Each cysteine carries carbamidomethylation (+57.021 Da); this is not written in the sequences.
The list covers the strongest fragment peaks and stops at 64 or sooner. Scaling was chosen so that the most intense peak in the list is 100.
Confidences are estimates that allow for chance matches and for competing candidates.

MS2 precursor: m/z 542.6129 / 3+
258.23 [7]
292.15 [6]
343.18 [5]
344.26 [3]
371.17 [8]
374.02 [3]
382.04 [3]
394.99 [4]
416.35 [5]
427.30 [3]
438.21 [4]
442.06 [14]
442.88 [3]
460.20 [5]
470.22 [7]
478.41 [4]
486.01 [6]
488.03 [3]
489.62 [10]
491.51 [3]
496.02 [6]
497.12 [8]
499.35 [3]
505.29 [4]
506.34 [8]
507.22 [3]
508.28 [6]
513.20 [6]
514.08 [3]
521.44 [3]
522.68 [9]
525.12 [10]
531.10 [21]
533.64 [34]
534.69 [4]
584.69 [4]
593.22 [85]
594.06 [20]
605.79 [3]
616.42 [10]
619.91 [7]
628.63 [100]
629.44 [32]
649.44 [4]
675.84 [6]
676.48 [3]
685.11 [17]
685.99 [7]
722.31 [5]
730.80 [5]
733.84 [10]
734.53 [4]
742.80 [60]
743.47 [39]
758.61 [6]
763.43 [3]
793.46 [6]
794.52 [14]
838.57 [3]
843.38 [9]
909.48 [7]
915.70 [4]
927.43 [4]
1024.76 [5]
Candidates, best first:
1. AADLASSQSEIHQLR, probability 90%
Mods: none
Chemical formula: C67H112N22O25
Calculated monoisotopic mass: 1624.8169 Da
Share of listed intensity explained: 46%
Bonds covered: 7 of 14
From protein: Os02g0741500 protein (Os02g0741500, Q6Z817)
Protein positions: 85-99
Species: Oryza sativa
Observed mass: 1624.817 Da
Peaks accounted for:
258.23  b3
371.17  b4
442.06  y7++
489.62  y13-H2O+++ or y13-NH3+++
497.12  y8-H2O++ or y8-NH3++
593.22  y10++
605.79  b12++
616.42  b7
628.63  y11++
685.11  y12++
733.84  y13-H2O++ or y13-NH3++
742.80  y13++

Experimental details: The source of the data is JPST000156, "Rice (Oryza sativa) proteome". The biological source of the sample is Oryza sativa. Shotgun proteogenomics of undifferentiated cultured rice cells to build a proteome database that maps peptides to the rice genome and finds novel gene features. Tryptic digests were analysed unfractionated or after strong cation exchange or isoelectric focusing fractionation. Sample details: material: undifferentiated cultured cells; extract: tryptic digest. Digestion enzyme: trypsin. Run on LTQ Orbitrap. Low-resolution MS/MS; allow 0.5 m/z on fragment masses.